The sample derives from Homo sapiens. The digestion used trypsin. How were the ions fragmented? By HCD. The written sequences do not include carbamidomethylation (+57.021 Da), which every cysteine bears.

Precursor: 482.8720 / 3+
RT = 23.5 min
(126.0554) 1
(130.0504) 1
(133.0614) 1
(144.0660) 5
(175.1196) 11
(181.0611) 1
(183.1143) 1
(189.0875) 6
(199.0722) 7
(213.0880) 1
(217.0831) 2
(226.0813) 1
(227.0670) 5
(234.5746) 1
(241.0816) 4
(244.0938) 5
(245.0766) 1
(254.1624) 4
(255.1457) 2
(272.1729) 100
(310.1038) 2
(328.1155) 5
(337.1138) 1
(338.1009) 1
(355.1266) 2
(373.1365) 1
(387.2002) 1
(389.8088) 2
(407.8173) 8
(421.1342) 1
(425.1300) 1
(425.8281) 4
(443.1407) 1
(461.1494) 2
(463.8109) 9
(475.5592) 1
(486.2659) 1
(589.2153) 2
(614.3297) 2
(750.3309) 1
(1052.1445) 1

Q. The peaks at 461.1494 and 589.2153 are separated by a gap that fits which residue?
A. That is a gap of 128.0659, so it matches glutamine (Q) (residue mass 128.0586).

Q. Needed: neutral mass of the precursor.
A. From (m/z − 1.00728) × 3 we get 1445.594 Da.

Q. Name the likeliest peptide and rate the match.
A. DTEDQEDQVDPR (prob. 0.99)

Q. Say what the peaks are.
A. 272.1729: y2+, 175.1196: y1+, 199.0722: b2-H2O+, 189.0875: a2+, 227.0670: ED-H2O internal, 328.1155: b3-H2O+, 244.0938: DQ internal, 254.1624: y2-H2O+, 217.0831: b2+, 355.1266: EDQ-H2O internal, 614.3297: y5+, 255.1457: y2-NH3+, 461.1494: b4+, 589.2153: b5+, 443.1407: b4-H2O+, 373.1365: EDQ internal, 213.0880: DP internal, 387.2002: y3+, 245.0766: ED internal, 486.2659: y4+

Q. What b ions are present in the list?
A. b2, b4 and b5.